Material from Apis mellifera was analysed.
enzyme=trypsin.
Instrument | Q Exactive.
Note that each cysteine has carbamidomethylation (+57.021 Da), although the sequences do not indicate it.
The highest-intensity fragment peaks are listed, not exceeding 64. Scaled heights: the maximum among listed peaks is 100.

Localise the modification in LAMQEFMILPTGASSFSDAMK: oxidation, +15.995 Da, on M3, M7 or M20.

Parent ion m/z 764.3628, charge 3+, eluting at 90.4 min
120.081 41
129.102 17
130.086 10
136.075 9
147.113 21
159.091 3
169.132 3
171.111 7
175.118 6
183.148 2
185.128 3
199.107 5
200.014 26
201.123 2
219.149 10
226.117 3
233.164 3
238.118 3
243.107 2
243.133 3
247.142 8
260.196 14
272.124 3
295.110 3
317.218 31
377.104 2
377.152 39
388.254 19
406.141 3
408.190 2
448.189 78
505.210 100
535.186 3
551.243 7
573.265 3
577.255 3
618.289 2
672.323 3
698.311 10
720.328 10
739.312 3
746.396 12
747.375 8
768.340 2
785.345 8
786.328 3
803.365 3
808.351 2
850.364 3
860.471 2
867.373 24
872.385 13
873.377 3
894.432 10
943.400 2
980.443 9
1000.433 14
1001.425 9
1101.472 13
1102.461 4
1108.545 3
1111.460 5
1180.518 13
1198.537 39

The signal assigned to b(5) at 573.265 and b(6) at 720.328 is compatible with M7 and not with M3. Modification at M7 explains b(7) at 867.373, y(10) at 1000.433 and y(12) at 1198.537; modification at M20 does not. Site: M7. Peptide: LAMQEFM[+15.9949]ILPTGASSFSDAMK.

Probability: 0.99
What each peak is:
147.113 y(1)
551.243 y(5)
698.311 y(6)
785.345 y(7)
872.385 y(8)
943.400 y(9)
1000.433 y(10)
1101.472 y(11)
1198.537 y(12)
185.128 b(2)
573.265 b(5)
720.328 b(6)
867.373 b(7)
980.443 b(8)
129.102 y(1)-H2O
130.086 y(1)-NH3
1180.518 y(12)-H2O
803.365 b(7)-CH4SO
850.364 b(7)-NH3
408.190 FM[+15.9949]I internal
120.081 immonium F